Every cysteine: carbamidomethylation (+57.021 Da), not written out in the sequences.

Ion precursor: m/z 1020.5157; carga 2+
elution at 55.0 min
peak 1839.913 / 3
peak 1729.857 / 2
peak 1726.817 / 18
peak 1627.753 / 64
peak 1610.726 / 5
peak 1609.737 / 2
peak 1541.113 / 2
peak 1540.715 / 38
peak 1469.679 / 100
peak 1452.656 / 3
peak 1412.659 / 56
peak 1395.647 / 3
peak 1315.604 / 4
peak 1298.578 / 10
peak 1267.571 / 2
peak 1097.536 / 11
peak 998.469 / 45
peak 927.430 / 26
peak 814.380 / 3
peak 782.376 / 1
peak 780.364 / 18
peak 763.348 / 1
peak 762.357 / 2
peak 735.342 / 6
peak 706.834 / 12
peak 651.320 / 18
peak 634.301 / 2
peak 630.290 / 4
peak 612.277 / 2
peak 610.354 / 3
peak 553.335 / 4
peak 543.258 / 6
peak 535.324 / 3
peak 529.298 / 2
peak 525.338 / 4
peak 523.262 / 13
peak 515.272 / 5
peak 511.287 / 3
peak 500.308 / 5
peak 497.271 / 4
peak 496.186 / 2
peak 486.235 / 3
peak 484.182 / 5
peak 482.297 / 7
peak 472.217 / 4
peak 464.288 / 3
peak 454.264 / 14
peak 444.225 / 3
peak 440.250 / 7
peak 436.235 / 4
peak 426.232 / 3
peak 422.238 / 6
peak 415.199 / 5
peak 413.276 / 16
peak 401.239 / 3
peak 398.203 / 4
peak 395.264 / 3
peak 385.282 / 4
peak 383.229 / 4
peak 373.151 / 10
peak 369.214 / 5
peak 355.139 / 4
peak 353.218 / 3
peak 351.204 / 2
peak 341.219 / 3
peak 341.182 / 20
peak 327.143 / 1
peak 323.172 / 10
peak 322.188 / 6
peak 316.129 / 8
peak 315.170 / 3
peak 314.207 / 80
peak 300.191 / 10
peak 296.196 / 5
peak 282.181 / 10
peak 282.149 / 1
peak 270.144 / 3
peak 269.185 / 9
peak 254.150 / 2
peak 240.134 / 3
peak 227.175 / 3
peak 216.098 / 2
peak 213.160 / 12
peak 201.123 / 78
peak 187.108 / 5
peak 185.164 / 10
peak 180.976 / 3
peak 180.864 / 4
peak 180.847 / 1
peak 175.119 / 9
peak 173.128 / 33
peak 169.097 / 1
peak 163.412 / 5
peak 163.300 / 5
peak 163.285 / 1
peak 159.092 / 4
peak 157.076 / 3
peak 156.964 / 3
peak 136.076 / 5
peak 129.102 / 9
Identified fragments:
m/z 175.119: y1
m/z 322.188: y2
m/z 523.262: y4
m/z 651.320: y5
m/z 780.364: y6
m/z 927.430: y7
m/z 998.469: y8
m/z 1097.536: y9
m/z 1315.604: y10
m/z 1412.659: y11
m/z 706.834: y11^2+
m/z 1469.679: y12
m/z 735.342: y12^2+
m/z 1540.715: y13
m/z 1627.753: y14
m/z 814.380: y14^2+
m/z 1726.817: y15
m/z 1839.913: y16
m/z 201.123: b2
m/z 314.207: b3
m/z 413.276: b4
m/z 500.308: b5
m/z 762.357: y6-18
m/z 1298.578: y10-17
m/z 1452.656: y12-17
m/z 1609.737: y14-18
m/z 1610.726: y14-17
m/z 296.196: b3-18
m/z 395.264: b4-18
m/z 482.297: b5-18
m/z 553.335: b6-18
m/z 610.354: b7-18
m/z 173.128: a2
m/z 385.282: a4
m/z 169.097: internal VS-18
m/z 185.164: internal IV-28
m/z 187.108: internal VS
m/z 213.160: internal IV
m/z 216.098: internal QS
m/z 227.175: internal II
m/z 282.181: internal IVS-18
m/z 300.191: internal IVS
m/z 316.129: internal PW[Dioxidation]
m/z 373.151: internal GPW[Dioxidation]
m/z 415.199: internal PW[Dioxidation]V
m/z 472.217: internal GPW[Dioxidation]V
m/z 486.235: internal PW[Dioxidation]VA
m/z 159.092: imm. W
ID: SIIVSAGPW[Dioxidation]VAFEQSNFR (confidence 0.90)
Modified residues: dioxidation on W9
Calculated mass: 2039.0112 Da
Species: Homo sapiens
Neutral mass: 2039.017 Da
Residues whose order the peaks leave open: S1-I2, S15-N16

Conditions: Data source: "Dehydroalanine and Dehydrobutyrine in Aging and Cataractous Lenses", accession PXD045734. Organism(s): Homo sapiens. The sample: material: lens fiber cells; extract: urea-insoluble fraction; lens region: inner nucleus. Digestion of the proteins employed trypsin. Which instrument and fragmentation? Q Exactive and HCD.